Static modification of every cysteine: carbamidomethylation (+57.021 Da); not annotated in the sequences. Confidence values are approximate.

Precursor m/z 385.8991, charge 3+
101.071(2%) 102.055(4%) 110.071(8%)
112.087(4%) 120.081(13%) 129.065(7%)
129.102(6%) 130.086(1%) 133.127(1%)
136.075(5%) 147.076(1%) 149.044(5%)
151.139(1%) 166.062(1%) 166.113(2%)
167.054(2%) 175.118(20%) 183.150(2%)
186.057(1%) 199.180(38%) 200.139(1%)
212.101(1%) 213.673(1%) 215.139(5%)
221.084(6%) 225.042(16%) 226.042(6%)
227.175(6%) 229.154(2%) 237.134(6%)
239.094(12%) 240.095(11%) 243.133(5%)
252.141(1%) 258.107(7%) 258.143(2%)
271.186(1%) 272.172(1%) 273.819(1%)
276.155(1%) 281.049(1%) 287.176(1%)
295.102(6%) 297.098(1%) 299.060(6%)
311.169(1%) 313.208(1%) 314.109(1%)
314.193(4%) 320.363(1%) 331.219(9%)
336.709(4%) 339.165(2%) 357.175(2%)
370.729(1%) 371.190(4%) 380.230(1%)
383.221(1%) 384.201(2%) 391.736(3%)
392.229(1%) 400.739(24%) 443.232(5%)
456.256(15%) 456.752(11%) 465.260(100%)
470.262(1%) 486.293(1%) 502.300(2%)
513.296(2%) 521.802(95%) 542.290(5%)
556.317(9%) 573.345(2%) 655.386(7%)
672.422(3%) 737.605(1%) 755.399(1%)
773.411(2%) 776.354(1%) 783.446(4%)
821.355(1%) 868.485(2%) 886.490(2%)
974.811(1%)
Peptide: IIEQVLERR
Assignment confidence: 99%
Modified residues: none
Molecular formula: C50H90N16O15
Theoretical neutral mass: 1154.6772 Da
Share of listed intensity explained: 70%
Cleavages seen: 7 of 8
Source protein: Vacuolar protein sorting-associated protein 33B (VPS33B, Q9H267)
Location: 524-532
Protein's organism: Homo sapiens
Order not shown by the fragments: L6-E7
Ion assignments: imm(Q) = 101.07, imm(E) = 102.06, imm(R-NH3) = 112.09, y2(2+) = 166.11, y1 = 175.12, a2 = 199.18, internal IE-CO = 215.14, b2 = 227.18, internal EQ-H2O = 240.10, internal IE = 243.13, internal EQ = 258.11, y4(2+) = 287.18, y2-H2O = 313.21, y2-NH3 = 314.19, y2 = 331.22, y5(2+) = 336.71, internal EQV-H2O = 339.17, internal EQV = 357.18, internal IEQ = 371.19, y6-H2O(2+) = 391.74, y6-NH3(2+) = 392.23, y6(2+) = 400.74, y3-NH3 = 443.23, y7-H2O(2+) = 456.26, y7(2+) = 465.26, internal IEQV = 470.26, y8(2+) = 521.80, y4-NH3 = 556.32, y4 = 573.35, y5-NH3 = 655.39, y6-NH3 = 783.45

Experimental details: Taxon: Homo sapiens. Experimental condition: extract: whole proteome; method: triplex SILAC (light/medium/heavy), basic reversed-phase fractionation, Q Exactive; silac mix: light lenalidomide 1 uM, medium lenalidomide 10 uM, heavy DMSO; fraction: 13. Proteins were proteolysed with trypsin. Ions fragmented via HCD.